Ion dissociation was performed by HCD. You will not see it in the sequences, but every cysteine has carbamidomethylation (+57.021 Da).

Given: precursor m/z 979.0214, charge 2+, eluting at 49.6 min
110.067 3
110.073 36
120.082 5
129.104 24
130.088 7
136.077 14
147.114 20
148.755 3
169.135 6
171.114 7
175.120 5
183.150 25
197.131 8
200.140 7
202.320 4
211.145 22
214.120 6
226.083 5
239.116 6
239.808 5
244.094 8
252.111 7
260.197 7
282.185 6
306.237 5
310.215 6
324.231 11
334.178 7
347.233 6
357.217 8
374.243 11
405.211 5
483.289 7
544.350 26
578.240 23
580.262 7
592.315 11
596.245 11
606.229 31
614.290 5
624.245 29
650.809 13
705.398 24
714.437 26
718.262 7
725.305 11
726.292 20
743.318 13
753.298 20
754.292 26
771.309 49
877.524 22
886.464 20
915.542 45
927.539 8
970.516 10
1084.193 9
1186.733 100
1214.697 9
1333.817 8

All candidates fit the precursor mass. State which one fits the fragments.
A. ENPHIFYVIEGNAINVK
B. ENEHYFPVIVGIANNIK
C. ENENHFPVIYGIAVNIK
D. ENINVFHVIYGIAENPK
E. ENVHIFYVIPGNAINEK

C
b and y ions with a match: 3 for A, 4 for B, 10 for C, 2 for D and 2 for E.

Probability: 99%
Fragment assignments:
mz,ion
110.073,imm H
120.082,imm F
129.104,y1-H2O
130.088,y1-NH3
136.077,imm Y
147.114,y1
169.135,int PV-CO
171.114,int GI
197.131,int PV
214.120,int VN
226.083,b2-H2O
244.094,b2
252.111,int NH
260.197,y2
310.215,int PVI
334.178,int IYG
357.217,y3-NH3
374.243,y3
544.350,y5
596.245,a5
606.229,b5-H2O
624.245,b5
650.809,b11^2
743.318,a6
753.298,b6-H2O
754.292,b6-NH3
771.309,b6
877.524,y8
970.516,precursor-NH3^2
1186.733,y11
1333.817,y12